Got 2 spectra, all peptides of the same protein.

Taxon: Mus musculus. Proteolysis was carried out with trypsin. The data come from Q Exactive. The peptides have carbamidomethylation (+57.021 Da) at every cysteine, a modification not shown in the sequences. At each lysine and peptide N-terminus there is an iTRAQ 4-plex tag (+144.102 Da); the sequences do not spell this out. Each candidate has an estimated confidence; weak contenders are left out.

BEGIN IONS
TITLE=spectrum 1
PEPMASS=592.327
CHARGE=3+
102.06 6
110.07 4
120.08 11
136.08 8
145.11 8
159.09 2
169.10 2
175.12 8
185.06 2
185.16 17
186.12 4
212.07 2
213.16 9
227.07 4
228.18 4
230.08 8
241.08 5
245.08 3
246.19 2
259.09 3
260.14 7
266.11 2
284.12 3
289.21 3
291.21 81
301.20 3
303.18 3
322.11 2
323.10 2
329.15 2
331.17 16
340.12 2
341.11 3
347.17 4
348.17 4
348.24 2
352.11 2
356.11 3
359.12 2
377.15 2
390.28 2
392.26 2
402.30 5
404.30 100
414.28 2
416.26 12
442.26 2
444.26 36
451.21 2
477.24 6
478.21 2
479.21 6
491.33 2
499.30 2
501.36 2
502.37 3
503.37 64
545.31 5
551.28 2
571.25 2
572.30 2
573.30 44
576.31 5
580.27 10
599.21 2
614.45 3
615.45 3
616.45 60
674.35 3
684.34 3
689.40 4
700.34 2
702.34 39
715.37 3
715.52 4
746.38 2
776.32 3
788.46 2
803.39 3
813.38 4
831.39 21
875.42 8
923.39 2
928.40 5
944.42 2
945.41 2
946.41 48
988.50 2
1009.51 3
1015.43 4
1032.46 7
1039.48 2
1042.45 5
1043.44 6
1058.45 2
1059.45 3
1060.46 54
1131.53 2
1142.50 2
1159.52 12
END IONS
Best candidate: DALEEEDNVLVLK 99%
Ion assignments: imm(E) at 102.06 | intact tag at 145.11 | internal VL-CO at 185.16 | internal VL at 213.16 | internal ED-H2O at 227.07 | internal DN at 230.08 | internal EE-H2O at 241.08 | internal ED at 245.08 | internal EE at 259.09 | b1 at 260.14 | y1 at 291.21 | a2 at 303.18 | internal DNV at 329.15 | b2 at 331.17 | internal EDN-H2O at 341.11 | internal EDN at 359.12 | y2 at 404.30 | a3 at 416.26 | b3 at 444.26 | y3 at 503.37 | a4 at 545.31 | b4 at 573.30 | y4 at 616.45 | a5 at 674.35 | b5-H2O at 684.34 | b5 at 702.34 | y5 at 715.52 | a6 at 803.39 | b6-H2O at 813.38 | b6 at 831.39 | b7-H2O at 928.40 | b7 at 946.41 | a8 at 1032.46 | b8-H2O at 1042.45 | b8-NH3 at 1043.44 | b8 at 1060.46 | a9 at 1131.53 | b9-NH3 at 1142.50 | b9 at 1159.52

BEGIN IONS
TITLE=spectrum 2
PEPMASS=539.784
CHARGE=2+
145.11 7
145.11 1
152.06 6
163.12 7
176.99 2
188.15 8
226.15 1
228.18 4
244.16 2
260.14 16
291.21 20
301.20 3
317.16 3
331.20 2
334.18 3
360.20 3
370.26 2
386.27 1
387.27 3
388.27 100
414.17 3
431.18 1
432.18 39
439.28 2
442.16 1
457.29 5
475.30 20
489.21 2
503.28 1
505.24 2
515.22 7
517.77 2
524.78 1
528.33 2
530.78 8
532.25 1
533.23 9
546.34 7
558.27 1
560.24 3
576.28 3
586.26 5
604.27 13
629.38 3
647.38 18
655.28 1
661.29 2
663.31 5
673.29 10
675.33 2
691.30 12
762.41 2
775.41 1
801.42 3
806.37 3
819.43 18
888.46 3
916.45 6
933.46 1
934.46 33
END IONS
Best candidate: N(deam)GDTASPK 99%
Ion assignments: intact tag at 145.11 | b1 at 260.14 | y1 at 291.21 | b2 at 317.16 | y2-H2O at 370.26 | y2 at 388.27 | b3-H2O at 414.17 | b3 at 432.18 | y3-H2O at 457.29 | y3 at 475.30 | a4 at 505.24 | b4-H2O at 515.22 | y4-H2O at 528.33 | p-H2O(2+) at 530.78 | b4 at 533.23 | y4 at 546.34 | a5 at 576.28 | b5-H2O at 586.26 | b5 at 604.27 | y5-H2O at 629.38 | y5 at 647.38 | a6 at 663.31 | b6-H2O at 673.29 | b6 at 691.30 | y6 at 762.41 | y7-H2O at 801.42 | y7 at 819.43

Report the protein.
Protein disulfide-isomerase (P4hb, P09103).

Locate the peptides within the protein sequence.
DALEEEDNVLVLK (20-32), NGDTASPK (109-116).

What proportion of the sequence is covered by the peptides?
21 of 509 residues; coverage 4%.